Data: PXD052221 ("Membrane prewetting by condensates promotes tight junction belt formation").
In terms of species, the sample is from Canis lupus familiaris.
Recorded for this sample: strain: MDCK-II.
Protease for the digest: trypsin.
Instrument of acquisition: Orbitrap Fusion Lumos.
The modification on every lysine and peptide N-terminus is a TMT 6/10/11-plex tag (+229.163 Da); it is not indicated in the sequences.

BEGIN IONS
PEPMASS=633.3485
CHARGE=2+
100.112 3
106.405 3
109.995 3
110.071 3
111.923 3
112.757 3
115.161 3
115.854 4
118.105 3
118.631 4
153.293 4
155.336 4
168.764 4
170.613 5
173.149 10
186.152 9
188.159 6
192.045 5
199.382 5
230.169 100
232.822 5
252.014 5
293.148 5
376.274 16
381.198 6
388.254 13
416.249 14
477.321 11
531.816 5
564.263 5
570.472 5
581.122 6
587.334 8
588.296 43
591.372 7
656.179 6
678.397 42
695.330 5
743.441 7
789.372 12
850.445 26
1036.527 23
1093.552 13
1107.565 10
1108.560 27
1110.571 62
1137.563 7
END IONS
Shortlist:
#1 WGDSNTK | confident, 99%
Mods: only the fixed ones
Share of listed intensity explained: 48%
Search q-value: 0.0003
Source protein: Fibronectin type III domain-containing protein 3B (FNDC3B, A0A8C0PJR3)
Stretches of unproven order: G2-D3, S4-N5
Fragment assignments: 230.169 cleaved tag | 376.274 y1 | 388.254 a1 | 416.249 b1 | 477.321 y2 | 588.296 b3 | 678.397 y4 | 789.372 b5 | 850.445 y6